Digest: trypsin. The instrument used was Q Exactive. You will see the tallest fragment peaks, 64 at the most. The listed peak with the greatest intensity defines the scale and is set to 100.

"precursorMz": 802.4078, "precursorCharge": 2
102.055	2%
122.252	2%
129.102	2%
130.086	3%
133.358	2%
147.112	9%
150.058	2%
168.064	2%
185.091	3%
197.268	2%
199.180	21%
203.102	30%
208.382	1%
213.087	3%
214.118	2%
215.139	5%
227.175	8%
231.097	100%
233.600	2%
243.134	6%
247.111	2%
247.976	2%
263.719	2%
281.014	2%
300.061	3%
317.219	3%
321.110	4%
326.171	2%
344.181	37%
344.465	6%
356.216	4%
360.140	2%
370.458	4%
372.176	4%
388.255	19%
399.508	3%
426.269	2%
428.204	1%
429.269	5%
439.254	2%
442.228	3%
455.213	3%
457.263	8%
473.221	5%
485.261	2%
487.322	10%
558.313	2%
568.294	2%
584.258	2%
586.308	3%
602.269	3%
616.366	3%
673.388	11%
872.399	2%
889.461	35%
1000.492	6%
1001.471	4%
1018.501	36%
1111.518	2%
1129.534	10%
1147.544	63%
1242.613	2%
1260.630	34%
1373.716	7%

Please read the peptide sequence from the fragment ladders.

Taking the precursor at m/z 802.4078 with its charge of 2+, we get a neutral mass of 1602.801 Da.

With water plus a proton (19.018) as the starting point, the y ladder from the C-terminus reads:
y1 147.112: +128.094 = K
y3 317.219: +170.107 = possibly A + V, or G + L/I
y4 388.255: +71.036 = A
y5 487.322: +99.067 = V
y6 616.366: +129.044 = E
y7 673.388: +57.022 = G
y9 889.461: +216.073 = possibly D + T, or E + S
y10 1018.501: +129.040 = E
y11 1147.544: +129.043 = E
y12 1260.630: +113.086 = L/I
y13 1373.716: +113.086 = L/I
Spacing between the final y ion and MH+: 230.09 = possibly E + T, or M + V

The b series goes from the N-terminus, and its starting value is a proton (1.007):
b2 231.097: +230.090 = possibly E + T, or M + V
b3 344.181: +113.084 = L/I
b4 457.263: +113.082 = L/I
b5 586.308: +129.045 = E

Reading, N- to C-terminus: [gap 230.090]LLEE[gap 216.073]GEVA[gap 170.107]K (unresolved stretches are given as masses). L stands for leucine or isoleucine, which have the same mass.

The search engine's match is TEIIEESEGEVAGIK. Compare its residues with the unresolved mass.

TE weighs 230.090, for the gap of 230.090.
SE weighs 216.075, for the gap of 216.073.
GI weighs 170.106, for the gap of 170.107.
Whole peptide: calculated 1602.799 Da, measured 1602.801.

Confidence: 0.99
Annotated peaks:
102.055,imm(E)
129.102,y1-H2O
130.086,y1-NH3
147.112,y1
199.180,II-CO internal
203.102,a2
213.087,b2-H2O
215.139,EI-CO internal
227.175,II internal
231.097,b2
243.134,EI internal
317.219,y3
326.171,b3-H2O
344.181,b3
356.216,EII internal
372.176,IEE internal
388.255,y4
429.269,a4
439.254,b4-H2O
457.263,b4
485.261,EIIE internal
487.322,y5
558.313,a5
568.294,b5-H2O
586.308,b5
616.366,y6
673.388,y7
889.461,y9
1000.492,y10-H2O
1001.471,y10-NH3
1018.501,y10
1129.534,y11-H2O
1147.544,y11
1242.613,y12-H2O
1260.630,y12
1373.716,y13